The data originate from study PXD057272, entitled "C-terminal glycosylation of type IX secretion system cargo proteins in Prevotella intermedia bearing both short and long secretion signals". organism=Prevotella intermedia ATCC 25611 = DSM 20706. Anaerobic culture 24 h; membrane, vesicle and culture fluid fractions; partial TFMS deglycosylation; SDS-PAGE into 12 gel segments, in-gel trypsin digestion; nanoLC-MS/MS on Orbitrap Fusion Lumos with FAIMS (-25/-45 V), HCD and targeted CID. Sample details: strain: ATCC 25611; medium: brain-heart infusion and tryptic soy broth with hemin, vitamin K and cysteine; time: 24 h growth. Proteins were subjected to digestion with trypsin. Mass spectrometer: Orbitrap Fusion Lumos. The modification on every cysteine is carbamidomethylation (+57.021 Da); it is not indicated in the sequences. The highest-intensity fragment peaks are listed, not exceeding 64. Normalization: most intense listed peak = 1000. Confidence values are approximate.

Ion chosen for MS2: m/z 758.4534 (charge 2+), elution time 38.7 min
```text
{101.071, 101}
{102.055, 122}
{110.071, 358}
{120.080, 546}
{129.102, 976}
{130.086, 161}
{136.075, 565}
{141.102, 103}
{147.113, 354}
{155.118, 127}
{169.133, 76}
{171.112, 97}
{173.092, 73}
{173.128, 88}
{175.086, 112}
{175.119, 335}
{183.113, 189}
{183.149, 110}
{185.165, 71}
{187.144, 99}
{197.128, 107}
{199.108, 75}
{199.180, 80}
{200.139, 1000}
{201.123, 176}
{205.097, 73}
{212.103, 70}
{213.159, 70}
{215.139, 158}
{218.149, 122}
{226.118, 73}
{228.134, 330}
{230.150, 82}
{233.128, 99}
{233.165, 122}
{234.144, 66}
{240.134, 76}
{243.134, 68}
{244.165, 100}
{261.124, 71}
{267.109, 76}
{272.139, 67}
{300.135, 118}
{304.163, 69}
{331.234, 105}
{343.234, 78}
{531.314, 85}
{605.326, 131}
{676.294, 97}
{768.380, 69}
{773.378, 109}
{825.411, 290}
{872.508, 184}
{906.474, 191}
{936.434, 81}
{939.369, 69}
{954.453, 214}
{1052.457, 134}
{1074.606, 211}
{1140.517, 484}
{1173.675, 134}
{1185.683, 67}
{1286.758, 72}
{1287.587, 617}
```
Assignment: KTIVTTEVIAEIAK 99%
Modified residues: none
Molecular formula: C68H122N16O22
Calculated mass: 1514.8920 Da
Explained intensity: 34%
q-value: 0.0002
Termini: one end was not made by the enzyme
Order taken from the database: K1-T2, T5-V8, A10-E11
Fragment assignments: E immonium = 102.055, y1-H2O = 129.102, y1-NH3 = 130.086, y1 = 147.113, y2-H2O = 200.139, y2-NH3 = 201.123, y2 = 218.149, b2 = 230.150, y3 = 331.234, b3 = 343.234, y5 = 531.314, b8 = 872.508, y10 = 1074.606, y11 = 1173.675, b11 = 1185.683, y12 = 1286.758